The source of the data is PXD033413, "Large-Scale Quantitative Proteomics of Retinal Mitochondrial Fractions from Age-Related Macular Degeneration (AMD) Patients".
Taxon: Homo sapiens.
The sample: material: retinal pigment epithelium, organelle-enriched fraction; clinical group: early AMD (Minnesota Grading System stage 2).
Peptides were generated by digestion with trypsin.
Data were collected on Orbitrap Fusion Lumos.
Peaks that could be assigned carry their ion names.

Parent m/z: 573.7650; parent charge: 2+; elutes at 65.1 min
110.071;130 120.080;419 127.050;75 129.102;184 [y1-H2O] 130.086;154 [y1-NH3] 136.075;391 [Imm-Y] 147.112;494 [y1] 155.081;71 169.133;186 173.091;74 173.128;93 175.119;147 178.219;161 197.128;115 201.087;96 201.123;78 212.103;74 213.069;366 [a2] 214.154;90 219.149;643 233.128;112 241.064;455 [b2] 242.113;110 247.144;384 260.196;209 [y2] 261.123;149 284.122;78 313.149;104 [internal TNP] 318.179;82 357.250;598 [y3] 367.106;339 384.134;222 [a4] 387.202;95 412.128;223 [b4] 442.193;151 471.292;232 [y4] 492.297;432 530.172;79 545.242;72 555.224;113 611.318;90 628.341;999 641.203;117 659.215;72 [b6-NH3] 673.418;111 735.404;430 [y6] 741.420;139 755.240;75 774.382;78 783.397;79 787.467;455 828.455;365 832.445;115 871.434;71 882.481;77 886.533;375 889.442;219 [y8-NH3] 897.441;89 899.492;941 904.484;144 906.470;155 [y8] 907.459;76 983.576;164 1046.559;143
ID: C[+39.9949]PGNYTNPLK 75%; or anything else 25%
Observed mass: 1145.515 Da